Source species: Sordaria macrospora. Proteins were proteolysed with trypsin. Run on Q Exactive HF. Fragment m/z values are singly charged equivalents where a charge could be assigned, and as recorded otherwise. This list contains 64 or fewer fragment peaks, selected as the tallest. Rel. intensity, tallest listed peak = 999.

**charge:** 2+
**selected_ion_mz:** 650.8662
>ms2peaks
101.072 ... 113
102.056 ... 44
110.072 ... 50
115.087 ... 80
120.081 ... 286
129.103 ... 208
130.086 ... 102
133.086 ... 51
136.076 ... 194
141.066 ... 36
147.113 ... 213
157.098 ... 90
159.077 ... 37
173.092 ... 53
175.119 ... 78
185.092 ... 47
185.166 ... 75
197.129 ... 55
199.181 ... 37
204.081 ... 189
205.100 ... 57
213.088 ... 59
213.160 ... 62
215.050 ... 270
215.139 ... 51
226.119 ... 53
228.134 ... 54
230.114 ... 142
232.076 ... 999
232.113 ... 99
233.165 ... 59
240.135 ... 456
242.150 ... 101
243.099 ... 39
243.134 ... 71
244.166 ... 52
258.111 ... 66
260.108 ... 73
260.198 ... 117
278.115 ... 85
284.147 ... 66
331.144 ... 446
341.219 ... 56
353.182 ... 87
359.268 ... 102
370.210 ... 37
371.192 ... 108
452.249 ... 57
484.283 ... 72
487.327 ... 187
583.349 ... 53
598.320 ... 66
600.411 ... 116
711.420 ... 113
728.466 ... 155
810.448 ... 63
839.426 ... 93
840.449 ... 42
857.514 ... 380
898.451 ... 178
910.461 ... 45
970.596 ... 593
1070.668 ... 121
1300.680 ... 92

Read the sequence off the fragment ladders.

Precursor m/z = 650.8662, charge = 2+, neutral mass = 1299.718 Da.

y series, read from the C-terminus, starting from water plus a proton (19.018):
y1 147.113: +128.095 = K
y2 260.198: +113.085 = L/I
y3 359.268: +99.070 = V
y4 487.327: +128.059 = Q
y5 600.411: +113.084 = L/I
y6 728.466: +128.055 = Q
y7 857.514: +129.048 = E
y8 970.596: +113.082 = L/I
MH+ - last y ion: 330.13 = residues not identified by this step

The b ladder begins at 1.007 (a proton) and is read from the N-terminus:
b2 232.076: +231.069 = perhaps A + C(+57.02) (order unknown)
b3 331.144: +99.068 = V

These steps get as far as [231.069 Da]VLEQLQVLK, leaving the gaps open. I and L are not distinguished.

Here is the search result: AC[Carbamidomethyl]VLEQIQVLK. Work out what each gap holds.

- AC[Carbamidomethyl]: calculated 231.068, observed 231.069
Whole peptide: calculated 1299.722 Da, measured 1299.718.

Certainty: almost certain, 99%
Peak assignments: 232.076 (b2), 970.596 (y8), 331.144 (b3), 857.514 (y7), 147.113 (y1), 129.103 (y1-H2O), 204.081 (a2), 487.327 (y4), 728.466 (y6), 230.114 (internal EQ-CO), 260.198 (y2), 600.411 (y5), 101.072 (immonium Q), 371.192 (internal LEQ), 359.268 (y3), 130.086 (y1-NH3), 242.150 (internal QI), 232.113 (internal C[Carbamidomethyl]V-CO), 353.182 (internal LEQ-H2O), 185.166 (internal VL-CO), 260.108 (internal C[Carbamidomethyl]V), 243.134 (internal LE), 258.111 (internal EQ), 213.160 (internal VL), 341.219 (internal IQV), 228.134 (internal QV), 215.139 (internal LE-CO), 102.056 (immonium E), 370.210 (internal QIQ)